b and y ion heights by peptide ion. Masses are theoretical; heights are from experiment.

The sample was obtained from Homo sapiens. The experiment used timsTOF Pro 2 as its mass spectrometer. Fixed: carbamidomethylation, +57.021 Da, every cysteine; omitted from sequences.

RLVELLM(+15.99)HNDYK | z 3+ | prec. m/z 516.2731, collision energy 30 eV
700.853; 100 = b11 2+
498.303; 60 = b4
611.388; 60 = b5
468.716; 43 = y7 2+
310.176; 43 = y2
619.322; 41 = b10 2+
561.808; 35 = b9 2+
270.192; 35 = b2
369.261; 34 = b3
676.305; 33 = y5
425.203; 30 = y3
724.472; 27 = b6
823.340; 27 = y6
639.313; 25 = y10 2+
504.787; 25 = b8 2+
871.507; 22 = b7
1178.551; 22 = y9
936.424; 21 = y7
539.246; 21 = y4
589.779; 13 = y9 2+

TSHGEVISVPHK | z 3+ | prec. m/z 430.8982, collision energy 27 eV
381.224; 100 = y3
284.166; 65 = y5 2+
383.167; 62 = b4
567.325; 62 = y5
680.409; 58 = y6
326.146; 54 = b3
284.172; 47 = y2
611.278; 46 = b6
811.394; 42 = b8
512.210; 40 = b5

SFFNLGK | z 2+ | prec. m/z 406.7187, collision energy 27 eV
235.108; 100 = b2
725.398; 79 = y6
431.261; 67 = y4
496.219; 58 = b4
578.330; 55 = y5
609.303; 51 = b5
317.218; 47 = y3

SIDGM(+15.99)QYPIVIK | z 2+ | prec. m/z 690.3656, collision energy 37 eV
648.266; 100 = b6
860.524; 82 = y7
569.402; 61 = y5
1179.608; 60 = y10
260.197; 59 = y2
316.150; 52 = b3
359.265; 41 = y3
1007.559; 39 = y8
520.207; 37 = b5
373.172; 36 = b4
732.465; 35 = y6
1120.534; 33 = b10
1021.466; 32 = b9
1064.581; 31 = y9
811.329; 10 = b7

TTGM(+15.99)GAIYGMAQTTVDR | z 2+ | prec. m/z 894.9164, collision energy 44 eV
811.365; 100 = b8
921.446; 71 = y8
648.302; 69 = b7
591.310; 56 = y5
790.405; 55 = y7
389.214; 49 = y3
1382.673; 48 = y13
490.262; 44 = y4
535.218; 36 = b6
978.467; 35 = y9
1141.531; 23 = y10
1325.652; 8 = y12